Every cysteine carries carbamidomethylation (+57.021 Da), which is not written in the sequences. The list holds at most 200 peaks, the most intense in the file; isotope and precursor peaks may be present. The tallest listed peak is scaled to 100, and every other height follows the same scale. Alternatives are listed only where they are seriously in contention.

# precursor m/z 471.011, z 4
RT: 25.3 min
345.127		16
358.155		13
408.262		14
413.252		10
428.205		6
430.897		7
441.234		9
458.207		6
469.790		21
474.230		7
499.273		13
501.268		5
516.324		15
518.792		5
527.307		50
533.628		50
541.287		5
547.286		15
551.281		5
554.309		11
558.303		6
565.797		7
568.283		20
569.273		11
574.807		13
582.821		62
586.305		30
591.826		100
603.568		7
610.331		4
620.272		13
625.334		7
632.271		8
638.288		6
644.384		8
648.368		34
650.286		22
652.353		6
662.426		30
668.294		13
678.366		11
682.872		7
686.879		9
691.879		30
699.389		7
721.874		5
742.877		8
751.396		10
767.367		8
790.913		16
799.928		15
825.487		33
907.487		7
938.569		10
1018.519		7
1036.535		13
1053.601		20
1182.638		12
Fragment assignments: 662.43 = y6, 825.49 = y7 +Y, 413.25 = y7++, 938.57 = y8 +L, 1053.60 = y9 +D, 527.31 = y9++, 1182.64 = y10 +E, 591.83 = y10++, 648.37 = y11++ +L, 691.88 = y12++ +S, 547.29 = y14+++ +PC, 499.27 = b4, 586.31 = b5 +S, 699.39 = b6 +L, 516.32 = y5-H2O, 518.79 = y9-NH3++, 582.82 = y10-H2O++, 682.87 = y12-H2O++, 569.27 = b5-NH3, 345.13 = internal PCS, 458.21 = internal LPCS
Interpretation: KLPCSLEDLYKGTTKK
ID confidence: 0.99
Runners-up: none found
Modifications: only the fixed ones
Formula: C83H141N21O26S
Residues the ladder does not order: K1-L2, P3-C4, K11-K16

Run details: This sample is of Arabidopsis thaliana origin. Sample conditions: material: rosette leaf, StrepTactin affinity eluate. Protease: trypsin. Acquired on Q Exactive.